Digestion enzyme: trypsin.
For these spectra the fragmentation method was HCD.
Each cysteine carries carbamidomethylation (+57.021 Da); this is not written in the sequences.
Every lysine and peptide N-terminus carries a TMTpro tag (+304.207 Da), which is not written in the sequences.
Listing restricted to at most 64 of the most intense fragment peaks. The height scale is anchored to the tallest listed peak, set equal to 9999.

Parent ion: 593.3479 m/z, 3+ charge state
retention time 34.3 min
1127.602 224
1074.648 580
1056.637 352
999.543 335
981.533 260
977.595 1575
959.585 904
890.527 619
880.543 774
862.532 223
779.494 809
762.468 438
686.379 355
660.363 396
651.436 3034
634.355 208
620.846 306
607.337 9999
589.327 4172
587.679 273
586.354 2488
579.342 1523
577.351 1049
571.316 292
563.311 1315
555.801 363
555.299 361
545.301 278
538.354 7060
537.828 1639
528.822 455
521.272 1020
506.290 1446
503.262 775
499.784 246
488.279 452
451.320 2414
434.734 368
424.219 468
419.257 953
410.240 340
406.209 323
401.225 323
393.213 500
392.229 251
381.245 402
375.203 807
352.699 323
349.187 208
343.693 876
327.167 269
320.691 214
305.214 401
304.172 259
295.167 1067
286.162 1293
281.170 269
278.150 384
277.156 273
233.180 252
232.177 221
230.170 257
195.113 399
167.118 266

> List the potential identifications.
NSTPPPTQLSK
Reliability: 99%

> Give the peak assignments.
- y1, 451.320
- y2, 538.354
- y3, 651.436
- y4, 779.494
- y5, 880.543
- y6, 977.595
- y7, 1074.648
- y7 2+, 537.828
- y8 2+, 586.354
- b1, 419.257
- b2, 506.290
- b3, 607.337
- b7, 999.543
- b8, 1127.602
- y4-NH3, 762.468
- y4-H2O 2+, 381.245
- y5-H2O, 862.532
- y6-H2O, 959.585
- y7-H2O, 1056.637
- y7-H2O 2+, 528.822
- y8-H2O 2+, 577.351
- b2-H2O, 488.279
- b3-H2O, 589.327
- b4-H2O, 686.379
- b7-H2O, 981.533
- a3, 579.342
- int(PP-CO), 167.118
- int(PP), 195.113
- int(PTQ), 327.167
- int(TPPP), 393.213
- int(PPTQ), 424.219
- int(PPPTQ), 521.272
- int(PPPTQL), 634.355
- tag ion, 305.214

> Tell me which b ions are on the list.
b1, b2, b3, b7 and b8.

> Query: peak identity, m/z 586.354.
The ion at m/z 586.354 is y8 2+, corresponding to the last 8 residues (PPPTQLSK), charge 2+.

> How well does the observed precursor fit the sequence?
Error in ppm: -0.7 (calculated m/z 593.3483).

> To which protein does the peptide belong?
Serine/threonine-protein phosphatase 2A 56 kDa regulatory subunit (Ppp2r5d, Q7TNL5), residues 54 to 64.